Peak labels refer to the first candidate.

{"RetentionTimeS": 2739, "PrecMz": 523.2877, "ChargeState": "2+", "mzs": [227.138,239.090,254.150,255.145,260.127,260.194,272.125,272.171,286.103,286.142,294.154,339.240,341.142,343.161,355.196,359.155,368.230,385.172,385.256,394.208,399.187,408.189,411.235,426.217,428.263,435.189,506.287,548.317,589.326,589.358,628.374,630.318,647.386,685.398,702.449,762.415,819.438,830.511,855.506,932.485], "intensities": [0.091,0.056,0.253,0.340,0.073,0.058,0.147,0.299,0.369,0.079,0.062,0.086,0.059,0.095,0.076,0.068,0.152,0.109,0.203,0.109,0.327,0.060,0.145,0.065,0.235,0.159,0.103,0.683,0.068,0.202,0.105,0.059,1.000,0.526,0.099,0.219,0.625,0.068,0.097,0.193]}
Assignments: 272.17 [y_2+ +PR], 385.26 [y_3+ +I], 548.32 [y_4+ +Y], 647.39 [y_5+ +V], 762.42 [y_6+ +D], 819.44 [y_7+ +G], 227.14 [b_2+ +[Delta:H(2)C(2)]-IS], 399.19 [b_4+ +GD], 255.15 [y_2-NH3+], 368.23 [y_3-NH3+], 272.13 [int(GDV)], 359.16 [int(SGDV)], 435.19 [int(GDVY)]
Ranked matches:
- [Delta:H(2)C(2)]-ISGDVYIPR [favoured]
Measured neutral mass: 1044.561 Da

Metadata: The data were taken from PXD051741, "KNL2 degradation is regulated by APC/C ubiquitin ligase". Sample organism: Arabidopsis thaliana. Experimental condition: extract: IgG bead affinity purification, in-gel tryptic digest. The sample was digested using trypsin. Instrument for these spectra: maXis.